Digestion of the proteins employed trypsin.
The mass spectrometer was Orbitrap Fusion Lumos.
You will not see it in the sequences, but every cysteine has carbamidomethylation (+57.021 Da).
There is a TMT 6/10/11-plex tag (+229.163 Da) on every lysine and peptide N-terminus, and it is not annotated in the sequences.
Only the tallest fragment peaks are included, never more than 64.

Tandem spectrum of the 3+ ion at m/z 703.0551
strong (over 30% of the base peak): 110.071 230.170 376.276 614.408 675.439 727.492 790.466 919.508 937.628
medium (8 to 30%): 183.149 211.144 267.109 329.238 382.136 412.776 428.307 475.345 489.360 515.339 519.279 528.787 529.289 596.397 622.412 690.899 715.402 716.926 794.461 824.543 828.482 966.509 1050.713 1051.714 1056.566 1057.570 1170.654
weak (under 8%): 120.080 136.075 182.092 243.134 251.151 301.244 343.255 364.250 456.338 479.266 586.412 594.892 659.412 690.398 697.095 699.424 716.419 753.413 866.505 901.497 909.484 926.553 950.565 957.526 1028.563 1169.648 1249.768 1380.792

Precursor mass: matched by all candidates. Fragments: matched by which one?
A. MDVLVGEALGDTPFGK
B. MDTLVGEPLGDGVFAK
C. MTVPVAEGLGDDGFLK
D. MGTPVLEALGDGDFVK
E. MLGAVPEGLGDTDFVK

Selected: D, MGTPVLEALGDGDFVK. Matched fragment ions of the b and y series: 1 for A, 1 for B, 4 for C, 11 for D and 4 for E.

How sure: firm
Fragment assignments: y1+ = 376.28, cleaved tag = 230.17, b5+ = 715.40, y7+ = 966.51, y3+ = 622.41, y2+ = 475.35, b6+ = 828.48, y5+ = 794.46, b3+ = 519.28, b7+ = 957.53, b8+ = 1028.56, Imm-F = 120.08, y6+ = 909.48